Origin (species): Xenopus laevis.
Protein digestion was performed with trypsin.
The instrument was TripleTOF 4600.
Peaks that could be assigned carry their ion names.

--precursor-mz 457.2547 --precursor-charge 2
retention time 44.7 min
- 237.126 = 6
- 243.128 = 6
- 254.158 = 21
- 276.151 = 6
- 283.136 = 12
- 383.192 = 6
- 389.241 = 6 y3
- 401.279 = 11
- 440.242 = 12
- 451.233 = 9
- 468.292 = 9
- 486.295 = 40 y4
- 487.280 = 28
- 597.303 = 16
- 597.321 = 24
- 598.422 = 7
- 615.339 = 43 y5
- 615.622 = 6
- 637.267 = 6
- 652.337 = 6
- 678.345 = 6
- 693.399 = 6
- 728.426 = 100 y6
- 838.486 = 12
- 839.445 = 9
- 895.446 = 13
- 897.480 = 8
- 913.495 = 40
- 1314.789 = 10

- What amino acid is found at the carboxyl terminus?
  Lysine, written K.

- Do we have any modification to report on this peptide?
  None.

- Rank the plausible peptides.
  GQLEPLEK
Estimated probability: 0.99

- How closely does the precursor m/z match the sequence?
  The expected m/z is 457.2531, making the error +3.5 ppm.